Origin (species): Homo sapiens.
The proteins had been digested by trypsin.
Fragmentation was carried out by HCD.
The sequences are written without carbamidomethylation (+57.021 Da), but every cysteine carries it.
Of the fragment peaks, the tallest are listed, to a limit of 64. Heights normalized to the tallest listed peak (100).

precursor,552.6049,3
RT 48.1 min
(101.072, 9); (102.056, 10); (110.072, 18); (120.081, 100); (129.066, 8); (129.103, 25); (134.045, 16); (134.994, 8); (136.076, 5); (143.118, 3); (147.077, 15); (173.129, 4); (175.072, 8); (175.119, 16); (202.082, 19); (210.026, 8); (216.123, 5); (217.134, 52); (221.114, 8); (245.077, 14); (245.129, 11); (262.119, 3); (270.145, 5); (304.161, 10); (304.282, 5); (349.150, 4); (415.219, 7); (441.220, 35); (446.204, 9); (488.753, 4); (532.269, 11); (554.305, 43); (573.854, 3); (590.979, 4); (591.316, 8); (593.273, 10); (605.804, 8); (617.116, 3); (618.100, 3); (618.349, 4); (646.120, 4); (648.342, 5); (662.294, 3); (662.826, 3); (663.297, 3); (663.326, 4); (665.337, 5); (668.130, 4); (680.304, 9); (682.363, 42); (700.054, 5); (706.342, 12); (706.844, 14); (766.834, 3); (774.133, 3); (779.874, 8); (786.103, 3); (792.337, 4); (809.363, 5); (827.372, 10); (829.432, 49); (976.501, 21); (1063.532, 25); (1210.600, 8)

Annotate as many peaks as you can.
y1 175.119 | y2 304.161 | y3 441.220 | y3 2+ 221.114 | y4 554.305 | y5 682.363 | y6 829.432 | y6 2+ 415.219 | y7 976.501 | y7 2+ 488.753 | y8 1063.532 | y8 2+ 532.269 | y9 1210.600 | y9 2+ 605.804 | y10 2+ 662.826 | y11 2+ 706.342 | y12 2+ 779.874 | b2 245.129 | b4 446.204 | b5 593.273 | b6 680.304 | b7 827.372 | y5-NH3 665.337 | b6-H2O 662.294 | b7-H2O 809.363 | a2 217.134 | internal SN 202.082 | internal NF 262.119 | internal FSN 349.150 | Q immonium 101.072 | E immonium 102.056 | H immonium 110.072 | F immonium 120.081 | y10 2+ 13C 663.326 | y11 2+ 13C 706.844

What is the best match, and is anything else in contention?
PFSNFSFFQIHER
P(correct): 0.99

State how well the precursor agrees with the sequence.
m/z (calc) = 552.6037; error = +2.2 ppm.

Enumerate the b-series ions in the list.
b2, b4, b5, b6 and b7.

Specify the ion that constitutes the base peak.
At m/z 120.081: F immonium, corresponding to the immonium ion of phenylalanine.

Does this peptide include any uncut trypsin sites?
No site was missed.